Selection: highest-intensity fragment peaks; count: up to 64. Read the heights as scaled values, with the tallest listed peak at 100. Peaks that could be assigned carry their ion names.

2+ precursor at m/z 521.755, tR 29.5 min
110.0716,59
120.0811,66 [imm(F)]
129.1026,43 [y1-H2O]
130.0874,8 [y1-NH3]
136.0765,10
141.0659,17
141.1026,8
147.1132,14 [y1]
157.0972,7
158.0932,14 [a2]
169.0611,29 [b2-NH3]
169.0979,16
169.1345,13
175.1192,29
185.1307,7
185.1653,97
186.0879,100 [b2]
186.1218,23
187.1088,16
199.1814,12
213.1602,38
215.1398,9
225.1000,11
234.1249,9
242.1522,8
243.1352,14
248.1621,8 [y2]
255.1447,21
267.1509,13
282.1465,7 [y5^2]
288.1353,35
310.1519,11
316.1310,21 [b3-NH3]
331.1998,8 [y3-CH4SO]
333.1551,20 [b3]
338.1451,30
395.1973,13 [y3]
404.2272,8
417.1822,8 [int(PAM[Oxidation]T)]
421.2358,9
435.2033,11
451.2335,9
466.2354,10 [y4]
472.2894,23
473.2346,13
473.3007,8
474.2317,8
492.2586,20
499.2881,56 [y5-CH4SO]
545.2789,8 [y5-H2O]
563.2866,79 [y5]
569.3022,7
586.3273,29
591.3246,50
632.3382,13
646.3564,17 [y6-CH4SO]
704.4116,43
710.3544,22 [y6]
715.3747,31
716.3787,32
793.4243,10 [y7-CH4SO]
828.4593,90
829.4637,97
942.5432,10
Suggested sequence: ANFFPAM[Oxidation]TK, 99%
Modified residues: oxidation on M7
Elemental formula: C48H71N11O13S
Share of listed intensity explained: 35%
Cleavages seen: 7 of 8
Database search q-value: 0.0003
Observed mass: 1041.495 Da
Order not fixed by the main ion series: A1-N2

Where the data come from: Cleavage enzyme: trypsin. Peptide fragmentation: HCD.